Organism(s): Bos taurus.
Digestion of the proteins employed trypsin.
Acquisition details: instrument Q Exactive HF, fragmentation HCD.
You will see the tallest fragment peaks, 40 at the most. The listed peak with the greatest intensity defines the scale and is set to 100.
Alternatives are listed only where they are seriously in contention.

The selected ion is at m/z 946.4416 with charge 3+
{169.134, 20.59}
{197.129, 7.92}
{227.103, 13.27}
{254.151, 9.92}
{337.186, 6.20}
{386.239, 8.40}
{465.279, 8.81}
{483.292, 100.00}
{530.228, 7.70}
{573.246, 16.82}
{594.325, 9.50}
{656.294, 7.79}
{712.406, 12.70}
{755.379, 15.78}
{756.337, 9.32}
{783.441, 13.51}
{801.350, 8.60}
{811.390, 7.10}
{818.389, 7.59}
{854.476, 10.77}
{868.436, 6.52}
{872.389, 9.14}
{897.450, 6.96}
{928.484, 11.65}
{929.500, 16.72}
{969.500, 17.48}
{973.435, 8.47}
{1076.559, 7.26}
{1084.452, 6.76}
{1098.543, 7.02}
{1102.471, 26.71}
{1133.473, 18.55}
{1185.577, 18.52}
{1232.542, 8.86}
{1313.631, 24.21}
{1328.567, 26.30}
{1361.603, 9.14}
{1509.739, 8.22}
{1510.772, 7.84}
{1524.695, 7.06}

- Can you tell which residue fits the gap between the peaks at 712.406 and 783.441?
  Gap: 71.035 | Match: alanine (A) | Residue mass: 71.037

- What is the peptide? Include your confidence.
  #1 DKAEEPMATEPEPVGASEDAATQPPAAK: confident

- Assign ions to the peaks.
    169.134 int(PV-CO)
  197.129 int(PV)
  227.103 b2-NH3
  254.151 int(PVG)
  337.186 int(PPAA)
  386.239 y4
  483.292 y5
  530.228 int(PMATE)
  573.246 b5
  594.325 y6-NH3
  712.406 y7
  755.379 y16++
  783.441 y8
  801.350 b7
  811.390 y17-NH3++
  854.476 y9
  868.436 y18++
  872.389 b8
  969.500 y10
  973.435 b9
  1084.452 b10-H2O
  1098.543 y11
  1102.471 b10
  1185.577 y12
  1313.631 y14
  1328.567 b12
  1509.739 y16
  1524.695 b14

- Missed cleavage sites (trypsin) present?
  Missed cleavage count: 1; located after K2.